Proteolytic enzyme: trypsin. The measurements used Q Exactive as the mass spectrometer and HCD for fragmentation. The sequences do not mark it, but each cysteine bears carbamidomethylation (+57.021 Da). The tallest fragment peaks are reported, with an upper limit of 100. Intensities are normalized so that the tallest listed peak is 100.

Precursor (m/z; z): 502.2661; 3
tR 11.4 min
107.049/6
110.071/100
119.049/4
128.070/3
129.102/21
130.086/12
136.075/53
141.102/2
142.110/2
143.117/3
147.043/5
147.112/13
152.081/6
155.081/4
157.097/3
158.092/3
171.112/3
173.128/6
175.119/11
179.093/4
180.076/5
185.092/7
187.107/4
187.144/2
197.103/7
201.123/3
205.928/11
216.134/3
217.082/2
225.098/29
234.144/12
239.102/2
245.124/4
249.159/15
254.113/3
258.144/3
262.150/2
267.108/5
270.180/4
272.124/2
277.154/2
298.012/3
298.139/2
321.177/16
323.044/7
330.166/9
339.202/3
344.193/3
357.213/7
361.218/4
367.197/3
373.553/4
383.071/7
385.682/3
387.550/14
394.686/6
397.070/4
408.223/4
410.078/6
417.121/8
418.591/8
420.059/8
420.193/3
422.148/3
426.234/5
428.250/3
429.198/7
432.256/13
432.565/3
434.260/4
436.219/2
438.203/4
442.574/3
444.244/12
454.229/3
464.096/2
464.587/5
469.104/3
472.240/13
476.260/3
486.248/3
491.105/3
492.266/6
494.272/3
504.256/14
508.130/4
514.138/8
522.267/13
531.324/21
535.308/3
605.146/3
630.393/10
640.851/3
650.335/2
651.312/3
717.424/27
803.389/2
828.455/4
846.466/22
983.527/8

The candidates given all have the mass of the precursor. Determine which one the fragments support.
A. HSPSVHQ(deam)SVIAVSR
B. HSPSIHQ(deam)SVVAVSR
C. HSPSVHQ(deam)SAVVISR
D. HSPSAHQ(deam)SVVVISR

B fits best.

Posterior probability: 99%
Assignments: [(110.071, "Imm-H"), (143.117, "internal VA-CO"), (157.097, "internal SP-CO"), (158.092, "y1-NH3"), (171.112, "internal VA"), (173.128, "internal SI-CO"), (175.119, "y1"), (185.092, "internal SP"), (187.107, "internal SV"), (197.103, "a2"), (201.123, "internal SI"), (217.082, "internal Q(deam)S"), (225.098, "b2"), (245.124, "y2-NH3"), (254.113, "internal SPS-H2O"), (258.144, "internal AVS"), (262.150, "y2"), (267.108, "internal HQ(deam)"), (270.180, "internal VVA"), (272.124, "internal SPS"), (330.166, "b6++"), (344.193, "y3-NH3"), (357.213, "internal SVVA"), (361.218, "y3"), (385.682, "b7-H2O++"), (394.686, "b7++"), (429.198, "b8-H2O++"), (432.256, "y4"), (438.203, "b8++"), (492.266, "y9++"), (494.272, "a5"), (504.256, "b5-H2O"), (522.267, "b5"), (531.324, "y5"), (630.393, "y6"), (640.851, "y12++"), (651.312, "internal PSIHQ(deam)S"), (717.424, "y7"), (828.455, "y8-H2O"), (846.466, "y8"), (983.527, "y9")]